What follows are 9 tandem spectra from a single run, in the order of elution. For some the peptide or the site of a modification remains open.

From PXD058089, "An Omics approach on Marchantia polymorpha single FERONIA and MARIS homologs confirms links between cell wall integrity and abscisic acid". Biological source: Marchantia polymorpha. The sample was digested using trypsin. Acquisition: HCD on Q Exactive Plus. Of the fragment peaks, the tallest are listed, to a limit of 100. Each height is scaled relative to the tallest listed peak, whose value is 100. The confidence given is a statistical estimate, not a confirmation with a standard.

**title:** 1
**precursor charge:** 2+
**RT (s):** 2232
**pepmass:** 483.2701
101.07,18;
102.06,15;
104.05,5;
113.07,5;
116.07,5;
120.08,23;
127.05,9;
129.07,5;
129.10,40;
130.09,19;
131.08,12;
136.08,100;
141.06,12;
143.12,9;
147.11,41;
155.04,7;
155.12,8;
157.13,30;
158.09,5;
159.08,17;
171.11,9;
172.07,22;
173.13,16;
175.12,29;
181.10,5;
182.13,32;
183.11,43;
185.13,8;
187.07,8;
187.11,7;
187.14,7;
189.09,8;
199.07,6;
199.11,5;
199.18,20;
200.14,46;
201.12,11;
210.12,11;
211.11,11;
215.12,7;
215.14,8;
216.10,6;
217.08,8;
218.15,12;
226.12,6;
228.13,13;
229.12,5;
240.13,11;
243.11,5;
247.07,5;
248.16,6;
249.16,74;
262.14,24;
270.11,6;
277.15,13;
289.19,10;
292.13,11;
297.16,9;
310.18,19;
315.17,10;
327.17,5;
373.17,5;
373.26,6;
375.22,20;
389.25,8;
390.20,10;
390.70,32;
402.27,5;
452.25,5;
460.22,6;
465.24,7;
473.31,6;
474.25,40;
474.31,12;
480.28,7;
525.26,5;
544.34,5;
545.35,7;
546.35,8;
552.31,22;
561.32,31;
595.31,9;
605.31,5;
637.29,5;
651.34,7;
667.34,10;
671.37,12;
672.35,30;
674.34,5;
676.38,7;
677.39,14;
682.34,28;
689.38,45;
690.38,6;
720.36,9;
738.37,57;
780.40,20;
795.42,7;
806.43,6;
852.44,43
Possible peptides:
- IYQSVIDK, probability 95%
Annotated peaks: {"101.07": "immonium Q", "129.10": "y1-H2O", "130.09": "y1-NH3", "136.08": "immonium Y", "147.11": "y1", "249.16": "a2", "262.14": "y2", "277.15": "b2", "297.16": "internal QSV-H2O", "315.17": "internal QSV", "375.22": "y3", "561.32": "y5", "671.37": "y6-H2O", "672.35": "y6-NH3", "689.38": "y6", "852.44": "y7"}
Likely interfering peptide: QVADYTIR/2 at m/z 483.26, with y1 175.12, b2 228.13, y3 389.25, y4 552.31, y5 667.34, y6 738.37

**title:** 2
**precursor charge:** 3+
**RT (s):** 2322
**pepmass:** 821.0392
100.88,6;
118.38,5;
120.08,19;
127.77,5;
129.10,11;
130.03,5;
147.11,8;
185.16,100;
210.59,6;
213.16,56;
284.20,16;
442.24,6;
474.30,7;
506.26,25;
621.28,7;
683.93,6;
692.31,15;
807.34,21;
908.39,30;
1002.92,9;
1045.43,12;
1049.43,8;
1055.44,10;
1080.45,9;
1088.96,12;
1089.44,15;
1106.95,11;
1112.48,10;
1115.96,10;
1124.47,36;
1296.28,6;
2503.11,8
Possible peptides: no reliable match

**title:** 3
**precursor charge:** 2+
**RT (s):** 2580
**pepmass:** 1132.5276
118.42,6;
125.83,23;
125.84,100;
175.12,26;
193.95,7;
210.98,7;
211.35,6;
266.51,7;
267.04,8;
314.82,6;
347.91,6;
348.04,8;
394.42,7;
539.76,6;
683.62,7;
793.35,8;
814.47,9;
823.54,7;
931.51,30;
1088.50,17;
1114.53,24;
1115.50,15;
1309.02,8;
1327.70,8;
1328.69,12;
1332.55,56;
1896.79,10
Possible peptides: no reliable match

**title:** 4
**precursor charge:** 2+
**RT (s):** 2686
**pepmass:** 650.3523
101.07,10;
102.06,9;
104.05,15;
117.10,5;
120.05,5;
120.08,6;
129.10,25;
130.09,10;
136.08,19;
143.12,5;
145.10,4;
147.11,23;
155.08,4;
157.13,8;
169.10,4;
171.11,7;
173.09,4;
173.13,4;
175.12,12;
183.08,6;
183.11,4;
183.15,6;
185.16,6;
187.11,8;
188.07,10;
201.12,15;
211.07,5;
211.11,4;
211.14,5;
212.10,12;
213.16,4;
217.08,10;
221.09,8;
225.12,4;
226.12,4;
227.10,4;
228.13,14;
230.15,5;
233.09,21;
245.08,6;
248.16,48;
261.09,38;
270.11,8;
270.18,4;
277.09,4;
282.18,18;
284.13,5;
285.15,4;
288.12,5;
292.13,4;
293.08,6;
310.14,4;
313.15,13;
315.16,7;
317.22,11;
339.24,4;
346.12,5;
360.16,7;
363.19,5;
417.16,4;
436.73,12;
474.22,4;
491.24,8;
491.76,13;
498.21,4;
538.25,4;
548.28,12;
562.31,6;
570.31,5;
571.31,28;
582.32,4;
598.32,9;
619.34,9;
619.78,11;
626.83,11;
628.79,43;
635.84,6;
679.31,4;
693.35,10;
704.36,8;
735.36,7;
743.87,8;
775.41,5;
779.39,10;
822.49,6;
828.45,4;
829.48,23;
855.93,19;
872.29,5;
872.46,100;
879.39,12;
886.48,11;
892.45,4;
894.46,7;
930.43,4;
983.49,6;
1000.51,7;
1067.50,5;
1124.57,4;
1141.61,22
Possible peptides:
- LSVQPAGVTGTGGR, probability 90%
Annotated peaks: {"101.07": "immonium Q", "173.13": "a2", "175.12": "y1", "183.11": "b2-H2O", "201.12": "b2", "226.12": "internal PAG", "228.13": "internal AGV", "282.18": "b3-H2O", "315.16": "internal SVQ", "436.73": "y10++", "491.76": "y11-H2O++", "548.28": "y6", "704.36": "y8", "775.41": "y9", "872.46": "y10", "983.49": "y11-NH3", "1000.51": "y11"}

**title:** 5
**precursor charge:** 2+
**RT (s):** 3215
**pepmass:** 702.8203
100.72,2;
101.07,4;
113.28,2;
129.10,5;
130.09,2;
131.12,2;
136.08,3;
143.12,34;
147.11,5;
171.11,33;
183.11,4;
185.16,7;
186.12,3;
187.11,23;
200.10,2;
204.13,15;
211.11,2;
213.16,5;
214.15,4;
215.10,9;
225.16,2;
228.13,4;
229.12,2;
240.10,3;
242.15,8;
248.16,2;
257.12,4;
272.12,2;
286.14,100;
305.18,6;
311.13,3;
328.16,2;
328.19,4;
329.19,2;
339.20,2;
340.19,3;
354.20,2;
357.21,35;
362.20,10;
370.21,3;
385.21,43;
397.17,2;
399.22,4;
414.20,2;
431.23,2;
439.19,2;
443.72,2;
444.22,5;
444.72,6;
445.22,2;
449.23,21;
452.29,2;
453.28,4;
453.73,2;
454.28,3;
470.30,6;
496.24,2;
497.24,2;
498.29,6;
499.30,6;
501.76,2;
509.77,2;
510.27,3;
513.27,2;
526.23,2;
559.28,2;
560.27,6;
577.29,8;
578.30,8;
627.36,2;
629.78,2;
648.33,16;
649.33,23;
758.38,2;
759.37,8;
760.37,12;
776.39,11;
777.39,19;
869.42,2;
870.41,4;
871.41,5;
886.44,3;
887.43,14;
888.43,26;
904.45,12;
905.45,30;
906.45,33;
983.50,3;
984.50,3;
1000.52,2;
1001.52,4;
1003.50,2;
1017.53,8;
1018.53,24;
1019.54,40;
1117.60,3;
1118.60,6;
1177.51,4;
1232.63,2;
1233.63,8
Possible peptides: no confident match
Part of the spectrum fits: GLDVIQQAQSGTGK/2 at m/z 701.37, with y1 147.11, b2 171.11, y2 204.13, b3 286.14, y3 305.18, y4 362.20, b4 385.21, y5 449.23, b5 498.29, y6 577.29, y7 648.33, y8 776.39, y9 904.45, y10 1017.53

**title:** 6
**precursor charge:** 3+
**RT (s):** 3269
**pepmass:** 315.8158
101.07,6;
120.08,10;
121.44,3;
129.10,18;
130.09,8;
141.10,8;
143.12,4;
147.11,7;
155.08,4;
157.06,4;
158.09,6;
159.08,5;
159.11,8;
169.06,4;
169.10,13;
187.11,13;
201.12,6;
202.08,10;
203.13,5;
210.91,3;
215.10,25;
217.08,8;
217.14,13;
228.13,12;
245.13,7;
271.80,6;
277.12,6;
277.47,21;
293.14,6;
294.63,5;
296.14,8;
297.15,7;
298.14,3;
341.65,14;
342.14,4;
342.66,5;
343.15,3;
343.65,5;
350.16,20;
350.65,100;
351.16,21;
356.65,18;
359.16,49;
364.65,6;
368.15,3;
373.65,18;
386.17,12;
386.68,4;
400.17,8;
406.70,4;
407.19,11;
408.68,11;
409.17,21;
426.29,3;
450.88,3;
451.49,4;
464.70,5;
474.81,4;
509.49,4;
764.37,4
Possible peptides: no confident match

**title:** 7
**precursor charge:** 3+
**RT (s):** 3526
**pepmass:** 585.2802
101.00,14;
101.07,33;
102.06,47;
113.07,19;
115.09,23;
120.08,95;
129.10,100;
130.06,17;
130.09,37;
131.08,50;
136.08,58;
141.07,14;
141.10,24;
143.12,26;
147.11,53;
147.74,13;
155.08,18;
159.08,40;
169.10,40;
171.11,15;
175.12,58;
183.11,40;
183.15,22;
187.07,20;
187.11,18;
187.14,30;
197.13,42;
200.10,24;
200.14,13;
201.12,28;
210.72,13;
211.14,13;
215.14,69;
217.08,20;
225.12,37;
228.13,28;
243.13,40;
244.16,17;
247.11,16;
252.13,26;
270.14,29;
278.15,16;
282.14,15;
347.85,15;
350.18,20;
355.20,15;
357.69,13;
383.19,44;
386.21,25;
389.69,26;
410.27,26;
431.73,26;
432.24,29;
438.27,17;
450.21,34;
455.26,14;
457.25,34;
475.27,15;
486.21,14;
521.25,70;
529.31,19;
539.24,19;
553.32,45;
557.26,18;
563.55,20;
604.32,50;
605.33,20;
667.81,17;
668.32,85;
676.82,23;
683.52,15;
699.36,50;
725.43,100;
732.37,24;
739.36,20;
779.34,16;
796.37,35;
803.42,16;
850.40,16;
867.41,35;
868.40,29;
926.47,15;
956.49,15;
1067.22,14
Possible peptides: unidentified

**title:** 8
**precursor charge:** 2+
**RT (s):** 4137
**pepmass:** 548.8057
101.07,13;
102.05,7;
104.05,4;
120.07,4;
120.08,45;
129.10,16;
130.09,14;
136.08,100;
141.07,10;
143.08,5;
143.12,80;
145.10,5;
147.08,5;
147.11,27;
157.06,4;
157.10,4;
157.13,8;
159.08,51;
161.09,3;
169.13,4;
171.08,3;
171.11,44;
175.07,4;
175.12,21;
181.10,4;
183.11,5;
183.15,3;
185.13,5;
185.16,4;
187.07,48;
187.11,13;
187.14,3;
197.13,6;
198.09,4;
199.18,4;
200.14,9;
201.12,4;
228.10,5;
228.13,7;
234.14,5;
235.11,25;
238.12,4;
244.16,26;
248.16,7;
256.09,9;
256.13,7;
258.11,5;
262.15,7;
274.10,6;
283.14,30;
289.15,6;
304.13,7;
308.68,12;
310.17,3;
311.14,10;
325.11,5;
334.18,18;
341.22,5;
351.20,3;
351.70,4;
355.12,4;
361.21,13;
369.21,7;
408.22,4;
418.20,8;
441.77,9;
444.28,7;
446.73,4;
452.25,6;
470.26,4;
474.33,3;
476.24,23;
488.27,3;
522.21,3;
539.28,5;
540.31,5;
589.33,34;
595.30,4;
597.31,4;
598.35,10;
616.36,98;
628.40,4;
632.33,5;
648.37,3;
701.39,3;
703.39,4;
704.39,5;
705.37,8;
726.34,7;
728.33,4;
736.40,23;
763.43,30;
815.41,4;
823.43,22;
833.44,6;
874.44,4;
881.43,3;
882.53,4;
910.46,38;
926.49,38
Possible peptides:
- AVYFPGTLTK, probability 70%
Annotated peaks: {"120.08": "immonium F", "129.10": "y1-H2O", "130.09": "y1-NH3", "136.08": "immonium Y", "141.07": "internal GT-H2O", "143.12": "a2", "147.11": "y1", "159.08": "internal GT", "171.11": "b2", "238.12": "internal PGT-H2O", "248.16": "y2", "256.13": "internal PGT", "283.14": "internal YF-CO", "308.68": "y6++", "311.14": "internal YF", "334.18": "b3", "369.21": "internal PGTL", "444.28": "y4-H2O", "470.26": "internal PGTLT", "598.35": "y6-H2O", "616.36": "y6", "763.43": "y7", "926.49": "y8"}

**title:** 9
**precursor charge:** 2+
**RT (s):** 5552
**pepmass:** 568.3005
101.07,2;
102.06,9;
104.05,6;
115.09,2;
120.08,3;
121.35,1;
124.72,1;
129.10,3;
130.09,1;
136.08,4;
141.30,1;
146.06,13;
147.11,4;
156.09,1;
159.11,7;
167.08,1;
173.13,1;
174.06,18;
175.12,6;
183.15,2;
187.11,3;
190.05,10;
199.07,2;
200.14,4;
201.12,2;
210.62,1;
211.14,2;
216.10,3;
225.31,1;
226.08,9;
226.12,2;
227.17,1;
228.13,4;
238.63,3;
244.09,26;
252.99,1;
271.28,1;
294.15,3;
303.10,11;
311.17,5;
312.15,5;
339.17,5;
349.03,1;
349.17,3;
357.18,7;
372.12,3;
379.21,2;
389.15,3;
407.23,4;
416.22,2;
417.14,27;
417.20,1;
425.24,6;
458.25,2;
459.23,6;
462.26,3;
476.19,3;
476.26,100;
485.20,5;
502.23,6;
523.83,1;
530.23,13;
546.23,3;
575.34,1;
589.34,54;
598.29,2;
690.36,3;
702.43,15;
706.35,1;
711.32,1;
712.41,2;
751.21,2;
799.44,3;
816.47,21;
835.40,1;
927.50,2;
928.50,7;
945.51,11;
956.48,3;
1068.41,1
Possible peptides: none found